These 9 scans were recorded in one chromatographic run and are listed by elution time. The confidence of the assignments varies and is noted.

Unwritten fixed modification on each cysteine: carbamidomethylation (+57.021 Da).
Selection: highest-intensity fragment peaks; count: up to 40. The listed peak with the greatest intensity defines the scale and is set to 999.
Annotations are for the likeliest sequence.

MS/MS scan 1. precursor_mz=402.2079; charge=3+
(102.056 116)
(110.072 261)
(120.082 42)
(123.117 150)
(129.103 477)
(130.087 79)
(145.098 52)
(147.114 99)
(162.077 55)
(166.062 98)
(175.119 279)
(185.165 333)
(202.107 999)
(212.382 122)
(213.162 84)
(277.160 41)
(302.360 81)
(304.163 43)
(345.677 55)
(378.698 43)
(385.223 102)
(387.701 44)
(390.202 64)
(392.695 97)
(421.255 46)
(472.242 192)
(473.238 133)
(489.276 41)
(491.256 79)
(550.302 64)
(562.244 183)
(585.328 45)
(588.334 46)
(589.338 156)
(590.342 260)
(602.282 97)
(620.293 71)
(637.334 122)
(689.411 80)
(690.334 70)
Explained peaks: 102.056 [imm. E] | 129.103 [y1-H2O] | 130.087 [y1-NH3] | 147.114 [y1] | 472.242 [b4] | 473.238 [y4-H2O] | 491.256 [y4] | 585.328 [b5] | 602.282 [y5-H2O] | 620.293 [y5]
Sequence: KLDDLEENTK
P(correct): 0.90
Competing matches: none close
Calculated monoisotopic mass: 1203.5983 Da | Precursor mass error: +3.0 ppm | Share of listed intensity explained: 25% | Protein match: Vacuolar transporter chaperone 3 complex subunit 3 (VTC3, Q02725) | Taxon: Saccharomyces cerevisiae

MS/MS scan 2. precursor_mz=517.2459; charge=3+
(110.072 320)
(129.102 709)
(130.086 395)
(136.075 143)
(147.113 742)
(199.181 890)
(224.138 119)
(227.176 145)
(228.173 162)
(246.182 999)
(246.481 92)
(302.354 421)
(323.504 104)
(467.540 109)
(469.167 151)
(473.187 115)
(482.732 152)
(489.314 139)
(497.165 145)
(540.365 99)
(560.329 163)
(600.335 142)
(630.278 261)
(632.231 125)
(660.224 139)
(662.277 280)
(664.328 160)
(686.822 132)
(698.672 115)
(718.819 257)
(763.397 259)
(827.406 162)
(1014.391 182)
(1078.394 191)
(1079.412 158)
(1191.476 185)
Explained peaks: 110.072 [imm. H] | 129.102 [y1-H2O] | 130.086 [y1-NH3] | 136.075 [imm. Y] | 147.113 [y1] | 199.181 [a2] | 227.176 [b2] | 246.182 [y2] | 473.187 [internal LDED] | 482.732 [y8++] | 497.165 [internal DEDH] | 600.335 [y6-CH4SO] | 630.278 [y11-CH4SO++] | 662.277 [y11++] | 664.328 [y6] | 686.822 [y12-CH4SO++] | 718.819 [y12++] | 763.397 [y7-CH4SO] | 827.406 [y7]
Sequence: ILDEDHYGM(+15.99)VDVK
P(correct): 0.99
Competing matches: none close
Calculated monoisotopic mass: 1548.7130 Da | Precursor mass error: +1.8 ppm | Share of listed intensity explained: 71% | Protein match: Lon protease homolog, mitochondrial (PIM1, P36775) | Taxon: Saccharomyces cerevisiae

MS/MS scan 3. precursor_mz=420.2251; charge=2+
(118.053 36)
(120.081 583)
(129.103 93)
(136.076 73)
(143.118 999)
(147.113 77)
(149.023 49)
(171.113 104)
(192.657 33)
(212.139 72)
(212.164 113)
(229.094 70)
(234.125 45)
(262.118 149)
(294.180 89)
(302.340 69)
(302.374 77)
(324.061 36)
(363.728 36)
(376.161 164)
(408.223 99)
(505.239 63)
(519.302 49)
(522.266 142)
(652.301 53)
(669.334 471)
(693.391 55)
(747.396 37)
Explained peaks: 120.081 [imm. F] | 129.103 [y1-H2O] | 143.118 [a2] | 147.113 [y1] | 171.113 [b2] | 229.094 [internal NN] | 234.125 [internal FN-CO] | 262.118 [internal FN] | 294.180 [y2] | 376.161 [internal FNN] | 408.223 [y3] | 505.239 [y4-NH3] | 522.266 [y4] | 669.334 [y5]
Sequence: GLFNNFK
P(correct): 0.99
Competing matches: none close
Calculated monoisotopic mass: 838.4337 Da | Precursor mass error: +2.3 ppm | Share of listed intensity explained: 80% | Protein match: Protein PET100, mitochondrial (PET100, P38958) | Taxon: Saccharomyces cerevisiae

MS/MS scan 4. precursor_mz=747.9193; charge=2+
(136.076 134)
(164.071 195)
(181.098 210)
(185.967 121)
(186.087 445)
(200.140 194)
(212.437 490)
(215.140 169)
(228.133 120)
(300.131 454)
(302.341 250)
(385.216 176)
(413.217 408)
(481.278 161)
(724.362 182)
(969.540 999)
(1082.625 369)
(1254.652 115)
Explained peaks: 186.087 [b2] | 200.140 [internal NI-CO] | 228.133 [internal NI] | 300.131 [b3] | 413.217 [b4] | 969.540 [y9] | 1082.625 [y10]
Sequence: NANILPADVQNVVK
P(correct): 0.90
Competing matches: none close
Calculated monoisotopic mass: 1493.8202 Da | Precursor mass error: +2.6 ppm | Share of listed intensity explained: 58% | Protein match: Genetic interactor of prohibitin 7, mitochondrial (GEP7, P53171) | Taxon: Saccharomyces cerevisiae

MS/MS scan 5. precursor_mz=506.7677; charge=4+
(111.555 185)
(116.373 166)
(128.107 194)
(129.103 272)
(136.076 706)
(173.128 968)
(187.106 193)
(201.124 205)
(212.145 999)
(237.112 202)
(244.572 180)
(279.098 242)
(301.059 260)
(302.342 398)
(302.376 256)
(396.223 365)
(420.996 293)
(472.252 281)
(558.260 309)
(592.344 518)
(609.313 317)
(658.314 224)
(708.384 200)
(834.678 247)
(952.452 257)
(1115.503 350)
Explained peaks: 129.103 [y1-H2O] | 136.076 [imm. Y] | 396.223 [internal PGLQ] | 472.252 [y4] | 558.260 [y9++] | 592.344 [b6-H2O] | 609.313 [y5] | 658.314 [y11++] | 708.384 [y6] | 952.452 [y8] | 1115.503 [y9]
Sequence: LPGLQTVSIYDEVHSHTK
P(correct): 0.90
Competing matches: none close
Calculated monoisotopic mass: 2023.0375 Da | Precursor mass error: +2.1 ppm | Share of listed intensity explained: 43% | Protein match: [Pyruvate dehydrogenase (acetyl-transferring)] kinase 2, mitochondrial (PKP2, P53170) | Taxon: Saccharomyces cerevisiae

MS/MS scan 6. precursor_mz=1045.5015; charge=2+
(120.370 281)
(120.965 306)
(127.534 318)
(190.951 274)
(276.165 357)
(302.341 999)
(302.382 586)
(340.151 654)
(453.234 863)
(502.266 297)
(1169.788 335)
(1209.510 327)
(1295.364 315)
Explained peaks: 276.165 [y2] | 340.151 [b3] | 453.234 [b4] | 502.266 [y4]
Sequence: (-17.03)-QVELISVGDTSSLM(+15.99)EPETR
P(correct): 0.60
Competing matches: none close

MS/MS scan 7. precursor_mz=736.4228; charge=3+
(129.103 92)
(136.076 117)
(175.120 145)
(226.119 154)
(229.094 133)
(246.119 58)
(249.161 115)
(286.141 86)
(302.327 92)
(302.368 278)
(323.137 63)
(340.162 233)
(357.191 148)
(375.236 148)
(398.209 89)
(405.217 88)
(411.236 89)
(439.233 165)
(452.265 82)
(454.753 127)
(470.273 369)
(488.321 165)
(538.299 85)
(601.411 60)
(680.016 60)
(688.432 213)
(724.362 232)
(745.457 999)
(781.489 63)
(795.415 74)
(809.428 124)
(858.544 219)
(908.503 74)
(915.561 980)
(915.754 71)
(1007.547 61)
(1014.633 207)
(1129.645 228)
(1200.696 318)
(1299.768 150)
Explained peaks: 175.120 [y1] | 226.119 [internal PQ] | 229.094 [b2] | 286.141 [internal VAD] | 340.162 [b3-NH3] | 357.191 [b3] | 375.236 [y3] | 405.217 [b7++] | 439.233 [internal PQNV] | 452.265 [b4-H2O] | 454.753 [b8++] | 470.273 [b4] | 488.321 [y4] | 538.299 [internal PQNVV] | 601.411 [y5] | 688.432 [y6] | 745.457 [y7] | 795.415 [b16-NH3++] | 809.428 [b7] | 858.544 [y8] | 908.503 [b8] | 915.561 [y9] | 1014.633 [y10] | 1200.696 [y12] | 1299.768 [y13]
Sequence: NNKIPQNVVADVGIGSIISLR
P(correct): 0.99
Competing matches: none close
Calculated monoisotopic mass: 2206.2434 Da | Precursor mass error: +1.5 ppm | Share of listed intensity explained: 76% | Protein match: Dolichyl-phosphate-mannose--protein mannosyltransferase 1 (PMT1, P33775) | Taxon: Saccharomyces cerevisiae

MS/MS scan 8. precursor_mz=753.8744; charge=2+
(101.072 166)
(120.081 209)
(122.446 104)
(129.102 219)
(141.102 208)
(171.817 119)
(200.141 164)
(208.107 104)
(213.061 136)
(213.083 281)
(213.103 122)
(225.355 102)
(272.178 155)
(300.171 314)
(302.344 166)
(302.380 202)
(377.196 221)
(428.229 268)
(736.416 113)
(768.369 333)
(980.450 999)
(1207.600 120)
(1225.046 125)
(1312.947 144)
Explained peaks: 101.072 [imm. Q] | 272.178 [a2] | 300.171 [b2] | 377.196 [y3] | 428.229 [b3] | 768.369 [y6] | 980.450 [y8]
Sequence: LWQVPDIYDMAR
P(correct): 0.90
Competing matches: none close
Calculated monoisotopic mass: 1505.7337 Da | Precursor mass error: +0.4 ppm | Share of listed intensity explained: 48% | Protein match: Cytochrome oxidase assembly protein SHY1 (SHY1, P53266) | Taxon: Saccharomyces cerevisiae

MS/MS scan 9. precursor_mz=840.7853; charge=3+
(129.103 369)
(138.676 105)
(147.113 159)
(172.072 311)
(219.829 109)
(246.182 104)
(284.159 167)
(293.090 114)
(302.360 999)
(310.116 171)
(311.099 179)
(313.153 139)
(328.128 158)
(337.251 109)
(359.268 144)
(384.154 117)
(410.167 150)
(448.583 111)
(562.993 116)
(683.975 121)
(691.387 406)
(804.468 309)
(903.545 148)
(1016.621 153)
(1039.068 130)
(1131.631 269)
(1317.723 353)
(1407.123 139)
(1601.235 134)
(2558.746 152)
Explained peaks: 129.103 [y1-H2O] | 147.113 [y1] | 172.072 [b2] | 246.182 [y2] | 328.128 [b4-H2O] | 359.268 [y3] | 691.387 [y6] | 804.468 [y7] | 903.545 [y8] | 1016.621 [y9] | 1131.631 [y10] | 1317.723 [y11]
Sequence: NGSSVSTILDTKWDIVLSNMLVK
P(correct): 0.90
Competing matches: none close
Calculated monoisotopic mass: 2519.3305 Da | Precursor mass error: +1.4 ppm | Share of listed intensity explained: 47% | Protein match: MICOS complex subunit MIC10 (MIC10, Q96VH5) | Taxon: Saccharomyces cerevisiae

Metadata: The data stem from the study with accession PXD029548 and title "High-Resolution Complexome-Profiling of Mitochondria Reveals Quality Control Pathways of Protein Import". Sample: Saccharomyces cerevisiae. Mitochondria (1 mg) isolated by differential centrifugation, solubilised in 1% digitonin, separated by blue native gradient PAGE, cryo-sliced (300 µm); slices digested and analysed by LC-MS/MS on an Orbitrap Exploris 480. Sample conditions: material: isolated mitochondria; extract: digitonin-solubilised protein complexes, blue native gel slice; fraction: gel slice 113. Digest: trypsin. Instrument | Orbitrap Exploris 480.